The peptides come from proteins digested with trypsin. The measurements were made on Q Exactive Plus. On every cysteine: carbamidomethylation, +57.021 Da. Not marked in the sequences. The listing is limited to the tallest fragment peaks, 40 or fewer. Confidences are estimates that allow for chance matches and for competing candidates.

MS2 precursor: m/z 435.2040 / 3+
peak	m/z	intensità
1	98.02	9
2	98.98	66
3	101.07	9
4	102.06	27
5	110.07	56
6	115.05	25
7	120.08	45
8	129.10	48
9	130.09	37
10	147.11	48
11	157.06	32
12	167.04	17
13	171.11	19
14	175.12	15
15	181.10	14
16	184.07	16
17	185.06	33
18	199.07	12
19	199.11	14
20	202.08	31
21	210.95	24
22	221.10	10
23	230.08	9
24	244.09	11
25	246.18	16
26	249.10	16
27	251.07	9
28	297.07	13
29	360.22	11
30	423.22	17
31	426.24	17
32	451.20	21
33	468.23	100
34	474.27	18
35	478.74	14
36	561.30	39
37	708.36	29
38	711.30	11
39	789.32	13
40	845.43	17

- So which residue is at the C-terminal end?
  K, that is, lysine.

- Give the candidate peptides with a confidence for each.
  NDTQHFSNNVK (confidence 99%)

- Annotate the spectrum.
  110.07 -> imm. H, 147.11 -> y1+, 129.10 -> y1-H2O+, 120.08 -> imm. F, 561.30 -> y5+, 130.09 -> y1-NH3+, 202.08 -> a2+, 708.36 -> y6+, 474.27 -> y4+, 845.43 -> y7+, 423.22 -> y7++, 246.18 -> y2+, 478.74 -> y8-NH3++, 360.22 -> y3+, 230.08 -> b2+, 101.07 -> imm. Q

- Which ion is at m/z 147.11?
  m/z 147.11 represents y1+, namely the last residue (K), charge 1+.

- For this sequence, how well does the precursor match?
  Computed m/z 435.2057, giving -3.9 ppm error.

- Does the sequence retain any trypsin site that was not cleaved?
  No, none.

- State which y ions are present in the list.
  y1, y2, y3, y4, y5, y6 and y7.